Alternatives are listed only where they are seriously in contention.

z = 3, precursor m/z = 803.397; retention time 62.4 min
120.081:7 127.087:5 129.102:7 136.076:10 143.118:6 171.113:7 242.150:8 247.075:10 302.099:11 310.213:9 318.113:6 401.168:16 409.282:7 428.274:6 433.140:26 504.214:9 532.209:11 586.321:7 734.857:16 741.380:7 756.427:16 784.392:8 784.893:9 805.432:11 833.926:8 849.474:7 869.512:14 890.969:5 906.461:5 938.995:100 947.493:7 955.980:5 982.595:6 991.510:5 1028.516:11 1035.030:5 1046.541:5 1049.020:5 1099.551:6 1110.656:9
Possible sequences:
#1 MDADVPLVVPEVN[Deamidated]GEDALDRPR - 0.85
#2 something unlisted - 0.15
Calculated mass: 2407.1689 Da; Intensity explained: 60%; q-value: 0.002; Order taken from the database: M1-D2, P6-L7, P10-N13, G14-D19, R20-R22
Peak identities:
* 247.08 = b2
* 302.10 = internal DAD
* 310.21 = internal VPL
* 318.11 = b3
* 401.17 = internal DADV
* 409.28 = internal VPLV
* 428.27 = y3
* 433.14 = b4
* 504.21 = a5
* 532.21 = b5
* 734.86 = y13^2
* 784.39 = y14^2
* 784.89 = y14^2+i
* 833.93 = y15^2
* 939.00 = y17^2
* 1028.52 = y9

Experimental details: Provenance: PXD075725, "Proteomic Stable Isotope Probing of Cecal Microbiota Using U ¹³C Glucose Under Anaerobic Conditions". Conditions of this sample: organism: mouse cecal microbiota; treatment: 100% U-13C glucose labelling; medium: deoxygenated M9 medium with 0.3 g/L sodium thioglycolate; setting: anaerobic incubation. Digested with trypsin. The instrument in this experiment was Orbitrap Fusion Lumos; ions were fragmented by HCD.